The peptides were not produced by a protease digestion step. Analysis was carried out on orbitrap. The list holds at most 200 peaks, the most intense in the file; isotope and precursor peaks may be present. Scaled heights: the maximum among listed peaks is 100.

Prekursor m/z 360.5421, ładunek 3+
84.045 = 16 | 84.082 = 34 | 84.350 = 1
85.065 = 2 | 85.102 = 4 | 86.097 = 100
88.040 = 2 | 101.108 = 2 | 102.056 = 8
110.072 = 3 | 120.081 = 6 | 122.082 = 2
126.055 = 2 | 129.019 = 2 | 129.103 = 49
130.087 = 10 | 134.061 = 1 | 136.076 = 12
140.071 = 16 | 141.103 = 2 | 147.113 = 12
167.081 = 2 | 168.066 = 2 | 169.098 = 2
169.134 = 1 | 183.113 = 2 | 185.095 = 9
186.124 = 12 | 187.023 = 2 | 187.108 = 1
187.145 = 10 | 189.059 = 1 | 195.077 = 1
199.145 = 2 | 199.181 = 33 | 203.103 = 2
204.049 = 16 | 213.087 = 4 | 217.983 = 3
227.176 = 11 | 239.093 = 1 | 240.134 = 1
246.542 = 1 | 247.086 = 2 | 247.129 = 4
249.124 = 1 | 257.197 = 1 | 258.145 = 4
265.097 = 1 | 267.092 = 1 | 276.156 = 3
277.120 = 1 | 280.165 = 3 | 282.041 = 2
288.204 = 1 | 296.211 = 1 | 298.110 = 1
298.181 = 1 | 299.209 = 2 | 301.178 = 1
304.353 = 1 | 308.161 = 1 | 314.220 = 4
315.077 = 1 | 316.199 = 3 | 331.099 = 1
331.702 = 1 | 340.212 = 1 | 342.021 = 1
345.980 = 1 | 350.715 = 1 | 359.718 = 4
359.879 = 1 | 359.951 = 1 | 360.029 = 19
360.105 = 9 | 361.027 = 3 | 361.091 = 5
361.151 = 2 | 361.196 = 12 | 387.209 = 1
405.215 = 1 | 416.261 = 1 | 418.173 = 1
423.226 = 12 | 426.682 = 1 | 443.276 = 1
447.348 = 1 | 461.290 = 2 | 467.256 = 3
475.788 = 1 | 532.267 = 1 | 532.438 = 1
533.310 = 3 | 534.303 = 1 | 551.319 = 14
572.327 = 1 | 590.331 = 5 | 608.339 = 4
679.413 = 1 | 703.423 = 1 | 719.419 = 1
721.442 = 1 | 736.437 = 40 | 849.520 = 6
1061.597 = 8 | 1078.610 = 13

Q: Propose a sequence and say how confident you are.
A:
1. ETIGKKFEK: 0.99

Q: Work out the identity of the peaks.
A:
imm. E-H2O: 84.045
imm. K-NH3: 84.082
imm. L/I: 86.097
imm. K: 101.108
a1: 102.056
imm. F: 120.081
y1-H2O: 129.103
y1-NH3: 130.087
y1: 147.113
internal GK: 186.124
a2: 203.103
b2-H2O: 213.087
internal FE-CO: 249.124
internal KK: 257.197
y2-H2O: 258.145
y2: 276.156
internal FE: 277.120
internal IGK: 299.209
internal GKK: 314.220
y5++: 340.212
y3-H2O: 405.215
y7-H2O++: 416.261
y3: 423.226
internal GKKF: 461.290
b8++: 467.256
y8++: 475.788
y4-H2O: 533.310
y4: 551.319
y5: 679.413
y6: 736.437
y7: 849.520

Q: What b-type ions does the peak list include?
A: b8.

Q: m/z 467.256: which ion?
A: m/z 467.256 is b8++: the first 8 residues (ETIGKKFE), charge 2+.

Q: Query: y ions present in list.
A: y1, y2, y3, y4, y5, y6, y7 and y8.